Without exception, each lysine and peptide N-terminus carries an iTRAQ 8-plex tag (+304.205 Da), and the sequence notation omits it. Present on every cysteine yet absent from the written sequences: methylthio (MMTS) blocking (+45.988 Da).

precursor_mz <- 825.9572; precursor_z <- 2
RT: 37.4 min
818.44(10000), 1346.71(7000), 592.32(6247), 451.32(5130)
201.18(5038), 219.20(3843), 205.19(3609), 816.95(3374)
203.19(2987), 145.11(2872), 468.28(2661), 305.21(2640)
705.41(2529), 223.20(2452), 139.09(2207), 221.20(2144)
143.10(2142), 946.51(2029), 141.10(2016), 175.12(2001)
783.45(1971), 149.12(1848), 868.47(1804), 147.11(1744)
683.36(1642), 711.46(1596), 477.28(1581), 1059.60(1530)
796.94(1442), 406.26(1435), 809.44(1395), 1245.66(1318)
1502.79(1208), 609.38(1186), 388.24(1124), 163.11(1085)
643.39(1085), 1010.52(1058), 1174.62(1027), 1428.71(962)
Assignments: {"tag ion": 305.21, "b1": 406.26, "y1": 451.32, "b3": 592.32, "y3": 609.38, "b4": 705.41, "y5": 783.45, "precursor-H2O²⁺": 816.95, "b5": 868.47, "y6": 946.51, "y7": 1059.60, "y8": 1174.62, "y9": 1245.66}
Sequences that fit:
1. TADIYSSGTK - very high
Mods: only the fixed ones; Precursor error: -5.3 ppm; Intensity explained: 32%; Backbone bonds with an ion: 7 of 9; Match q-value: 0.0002; Neutral mass: 1649.900 Da

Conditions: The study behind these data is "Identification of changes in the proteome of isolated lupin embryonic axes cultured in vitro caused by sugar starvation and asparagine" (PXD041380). Organisms in this study: Lupinus albus and Lupinus mutabilis. Sample details: material: embryonic axes; time: 96 h in vitro culture; medium: Heller medium. Digestion was done with trypsin. The spectra were recorded on Q Exactive.